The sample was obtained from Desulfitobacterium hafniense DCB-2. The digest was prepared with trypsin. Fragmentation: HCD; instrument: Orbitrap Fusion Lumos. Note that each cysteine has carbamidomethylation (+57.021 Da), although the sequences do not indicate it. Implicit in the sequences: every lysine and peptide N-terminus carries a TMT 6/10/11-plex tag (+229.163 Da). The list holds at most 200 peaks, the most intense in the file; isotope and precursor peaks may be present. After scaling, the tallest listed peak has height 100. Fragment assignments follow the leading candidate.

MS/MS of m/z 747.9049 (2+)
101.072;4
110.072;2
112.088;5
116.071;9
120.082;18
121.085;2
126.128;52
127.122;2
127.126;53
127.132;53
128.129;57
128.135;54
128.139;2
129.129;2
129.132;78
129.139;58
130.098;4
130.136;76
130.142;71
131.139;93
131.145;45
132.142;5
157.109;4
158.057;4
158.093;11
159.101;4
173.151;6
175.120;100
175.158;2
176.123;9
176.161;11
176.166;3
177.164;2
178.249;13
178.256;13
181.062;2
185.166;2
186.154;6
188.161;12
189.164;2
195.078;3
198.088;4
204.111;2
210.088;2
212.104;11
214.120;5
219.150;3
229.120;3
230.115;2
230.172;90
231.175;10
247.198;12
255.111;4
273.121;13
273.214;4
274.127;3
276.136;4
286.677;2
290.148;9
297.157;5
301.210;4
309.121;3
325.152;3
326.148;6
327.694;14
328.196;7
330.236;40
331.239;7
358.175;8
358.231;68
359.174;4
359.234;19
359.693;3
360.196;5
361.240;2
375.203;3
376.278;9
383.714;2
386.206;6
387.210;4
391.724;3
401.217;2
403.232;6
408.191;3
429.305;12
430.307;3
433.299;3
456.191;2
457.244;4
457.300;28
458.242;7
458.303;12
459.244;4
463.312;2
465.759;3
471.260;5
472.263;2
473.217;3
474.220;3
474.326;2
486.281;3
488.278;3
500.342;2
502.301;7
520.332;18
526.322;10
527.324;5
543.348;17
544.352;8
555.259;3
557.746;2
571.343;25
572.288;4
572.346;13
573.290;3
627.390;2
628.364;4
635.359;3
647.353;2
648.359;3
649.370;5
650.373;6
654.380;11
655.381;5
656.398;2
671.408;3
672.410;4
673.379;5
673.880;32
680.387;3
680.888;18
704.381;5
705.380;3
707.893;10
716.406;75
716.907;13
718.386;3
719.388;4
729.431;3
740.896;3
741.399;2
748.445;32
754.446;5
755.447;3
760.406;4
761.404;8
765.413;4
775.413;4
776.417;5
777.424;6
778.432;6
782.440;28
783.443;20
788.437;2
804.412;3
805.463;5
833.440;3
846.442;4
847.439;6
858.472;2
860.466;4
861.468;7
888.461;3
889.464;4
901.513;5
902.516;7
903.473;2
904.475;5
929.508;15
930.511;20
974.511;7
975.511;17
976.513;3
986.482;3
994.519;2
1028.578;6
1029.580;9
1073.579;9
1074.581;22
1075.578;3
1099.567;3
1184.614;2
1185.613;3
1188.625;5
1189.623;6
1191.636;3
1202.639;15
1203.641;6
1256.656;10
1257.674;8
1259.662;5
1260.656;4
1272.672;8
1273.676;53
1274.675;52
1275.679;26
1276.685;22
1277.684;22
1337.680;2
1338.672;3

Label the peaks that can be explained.
m/z 175.120: y1
m/z 290.148: y2
m/z 403.232: y3
m/z 502.301: y4
m/z 649.370: y5
m/z 777.424: y6
m/z 358.231: b1
m/z 457.300: b2
m/z 571.343: b3
m/z 718.386: b4
m/z 846.442: b5
m/z 157.109: y1-H2O
m/z 158.093: y1-NH3
m/z 273.121: y2-NH3
m/z 386.206: y3-NH3
m/z 760.406: y6-NH3
m/z 860.466: y7-CH4SO
m/z 974.511: y8-CH4SO
m/z 1073.579: y9-CH4SO
m/z 654.380: b4-CH4SO
m/z 782.440: b5-CH4SO
m/z 929.508: b6-CH4SO
m/z 1028.578: b7-CH4SO
m/z 1188.625: b8-NH3
m/z 330.236: a1
m/z 429.305: a2
m/z 543.348: a3
m/z 375.203: int. QFV
m/z 101.072: immonium Q
m/z 112.088: immonium R-NH3
m/z 120.082: immonium F
m/z 230.172: whole tag
m/z 126.128: reporter ion
m/z 127.122: reporter ion
m/z 127.126: reporter ion
m/z 127.132: reporter ion
m/z 128.129: reporter ion
m/z 128.135: reporter ion
m/z 128.139: reporter ion
m/z 129.129: reporter ion
m/z 129.132: reporter ion
m/z 129.139: reporter ion
m/z 130.136: reporter ion
m/z 130.142: reporter ion
m/z 131.139: reporter ion
m/z 131.145: reporter ion
m/z 121.085: immonium F iso1
m/z 132.142: reporter ion iso1
m/z 176.123: y1 iso1
m/z 231.175: whole tag iso1
m/z 274.127: y2-NH3 iso1
m/z 331.239: a1 iso1
m/z 359.234: b1 iso1
m/z 430.307: a2 iso1
m/z 458.303: b2 iso1
m/z 544.352: a3 iso1
m/z 572.346: b3 iso1
m/z 655.381: b4-CH4SO iso1
m/z 778.432: y6 iso1
m/z 783.443: b5-CH4SO iso1
m/z 1189.623: b8-NH3 iso1

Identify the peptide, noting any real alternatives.
QVNM(+15.99)QFVIDR (very strong, 99%)

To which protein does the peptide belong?
aspartate kinase (Dhaf_3243, B8G1K9), residues 434 to 443.

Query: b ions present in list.
b1, b2, b3, b4 and b5.